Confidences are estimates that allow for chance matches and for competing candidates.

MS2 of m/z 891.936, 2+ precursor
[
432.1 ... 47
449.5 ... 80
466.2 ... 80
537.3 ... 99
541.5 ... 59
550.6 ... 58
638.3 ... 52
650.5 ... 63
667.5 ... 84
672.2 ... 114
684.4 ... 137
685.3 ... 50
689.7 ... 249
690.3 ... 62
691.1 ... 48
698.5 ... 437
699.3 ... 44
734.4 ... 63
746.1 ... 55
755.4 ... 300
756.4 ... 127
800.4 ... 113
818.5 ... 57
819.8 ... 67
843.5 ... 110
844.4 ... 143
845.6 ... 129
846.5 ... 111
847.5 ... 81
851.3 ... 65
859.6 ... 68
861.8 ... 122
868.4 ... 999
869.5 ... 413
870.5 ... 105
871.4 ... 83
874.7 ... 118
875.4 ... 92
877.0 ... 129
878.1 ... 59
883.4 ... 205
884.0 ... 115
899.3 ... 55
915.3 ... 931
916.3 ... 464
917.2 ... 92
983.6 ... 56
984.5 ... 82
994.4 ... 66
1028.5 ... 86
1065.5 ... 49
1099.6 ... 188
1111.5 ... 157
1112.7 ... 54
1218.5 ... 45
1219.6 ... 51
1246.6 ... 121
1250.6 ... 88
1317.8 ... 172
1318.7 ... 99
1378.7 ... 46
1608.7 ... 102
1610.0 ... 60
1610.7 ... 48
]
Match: [+57.0215]-SNEQRQDIAFAYQR (prob. 85%)
Explained intensity: 62%
Bonds covered: 10 of 13
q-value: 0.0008
Stretches of unproven order: N2-E3, Q4-R5, Y12-Q13
Labelled peaks: 466.2 y3 | 537.3 y4 | 672.2 b5 | 684.4 y5 | 685.3 y5 iso1 | 698.5 y11++ | 755.4 y6 | 756.4 y6 iso1 | 800.4 b6 | 819.8 y13++ | 868.4 y7 | 869.5 y7 iso1 | 915.3 b7 | 916.3 b7 iso1 | 983.6 y8 | 1028.5 b8 | 1099.6 b9 | 1111.5 y9 | 1218.5 a10 | 1246.6 b10 | 1250.6 y10-NH3 | 1317.8 b11 | 1318.7 b11 iso1 | 1378.7 y11-NH3 | 1608.7 b13

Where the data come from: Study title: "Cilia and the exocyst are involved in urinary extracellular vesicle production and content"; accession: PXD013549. The biological material was derived from Canis lupus familiaris. The peptides result from digestion with trypsin. Data acquired on LTQ Orbitrap Elite. Fragment masses are of low resolution, good to about 0.5 m/z.